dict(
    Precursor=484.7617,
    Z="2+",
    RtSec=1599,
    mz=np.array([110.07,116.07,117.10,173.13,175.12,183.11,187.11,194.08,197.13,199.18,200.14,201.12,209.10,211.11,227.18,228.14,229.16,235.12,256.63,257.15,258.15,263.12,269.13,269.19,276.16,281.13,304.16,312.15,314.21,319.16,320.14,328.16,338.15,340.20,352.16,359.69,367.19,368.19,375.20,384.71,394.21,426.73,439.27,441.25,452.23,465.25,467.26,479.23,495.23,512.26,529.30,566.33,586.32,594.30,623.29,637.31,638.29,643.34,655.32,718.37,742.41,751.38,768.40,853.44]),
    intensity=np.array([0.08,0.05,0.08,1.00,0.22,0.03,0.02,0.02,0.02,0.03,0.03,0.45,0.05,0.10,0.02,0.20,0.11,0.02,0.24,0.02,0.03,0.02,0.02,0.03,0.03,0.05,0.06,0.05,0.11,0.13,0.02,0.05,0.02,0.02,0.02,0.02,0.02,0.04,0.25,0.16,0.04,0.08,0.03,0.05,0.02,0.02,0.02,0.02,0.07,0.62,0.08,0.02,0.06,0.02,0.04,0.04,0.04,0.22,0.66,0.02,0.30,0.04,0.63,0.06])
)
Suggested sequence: SLLE[Methyl]HAER
Chance of being right: 0.90
Modified residues: methylation on E4; Molecular formula: C41H69N13O14; Error: +0.2 ppm; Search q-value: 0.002
Peaks accounted for:
- immonium H, 110.07
- a2, 173.13
- y1, 175.12
- b2-H2O, 183.11
- internal LL-CO, 199.18
- b2, 201.12
- internal HA, 209.10
- internal LL, 227.18
- y4++, 256.63
- internal E[Methyl]H-H2O, 263.12
- internal E[Methyl]H, 281.13
- y2, 304.16
- b3, 314.21
- y5-H2O++, 319.16
- internal HAE-H2O, 320.14
- y5++, 328.16
- internal HAE, 338.15
- internal E[Methyl]HA, 352.16
- y3, 375.20
- y6++, 384.71
- internal LE[Methyl]H, 394.21
- y7++, 441.25
- internal LE[Methyl]HA, 465.25
- y4-NH3, 495.23
- y4, 512.26
- y5-H2O, 637.31
- y5-NH3, 638.29
- y5, 655.32
- y6-NH3, 751.38
- y6, 768.40

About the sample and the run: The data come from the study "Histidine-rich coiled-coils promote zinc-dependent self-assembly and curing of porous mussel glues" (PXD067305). Sample: Mytilus edulis. Cleaved with trypsin. The experiment used Orbitrap Fusion as its mass spectrometer.